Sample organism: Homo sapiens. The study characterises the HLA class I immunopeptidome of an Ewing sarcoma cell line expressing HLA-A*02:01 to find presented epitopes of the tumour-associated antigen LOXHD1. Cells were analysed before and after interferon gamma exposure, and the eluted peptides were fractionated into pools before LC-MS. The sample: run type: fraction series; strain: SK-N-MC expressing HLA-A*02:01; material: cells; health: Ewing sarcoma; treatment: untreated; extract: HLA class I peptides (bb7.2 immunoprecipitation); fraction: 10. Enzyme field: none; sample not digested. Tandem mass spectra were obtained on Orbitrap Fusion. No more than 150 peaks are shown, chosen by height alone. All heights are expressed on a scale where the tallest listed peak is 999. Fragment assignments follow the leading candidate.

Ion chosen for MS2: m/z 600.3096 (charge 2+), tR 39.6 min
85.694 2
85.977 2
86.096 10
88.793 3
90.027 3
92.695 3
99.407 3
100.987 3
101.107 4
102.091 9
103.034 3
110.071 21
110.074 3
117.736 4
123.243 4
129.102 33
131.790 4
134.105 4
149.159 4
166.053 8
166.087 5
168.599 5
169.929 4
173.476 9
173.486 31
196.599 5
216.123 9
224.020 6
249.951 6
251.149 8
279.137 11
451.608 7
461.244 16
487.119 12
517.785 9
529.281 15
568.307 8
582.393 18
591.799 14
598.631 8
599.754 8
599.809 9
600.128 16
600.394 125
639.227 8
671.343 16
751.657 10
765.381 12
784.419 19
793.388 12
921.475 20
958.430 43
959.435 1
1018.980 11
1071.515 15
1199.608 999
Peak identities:
166.053	y_1 +M[+15.9949]
279.137	y_2 +I
529.281	y_4 +LH
958.430	y_8
1071.515	y_9 +L
671.343	b_6
784.419	b_7 +L
921.475	b_8 +H
461.244	b_8^2
517.785	b_9^2 +I
101.107	a_1
568.307	precursor-CH4SO^2
591.799	precursor-NH3^2
1199.608	precursor
86.096	imm(L/I)
110.071	imm(H)
959.435	y_8 isotope
Rank 1: KLAQDDLHIM[+15.9949] - 0.90
Formula: C51H86N14O17S | Monoisotopic mass: 1198.6016 Da | Bonds covered: 6 of 9 | Protein match: Large ribosomal subunit protein uL4m (MRPL4, Q9BYD3) | Organism: Homo sapiens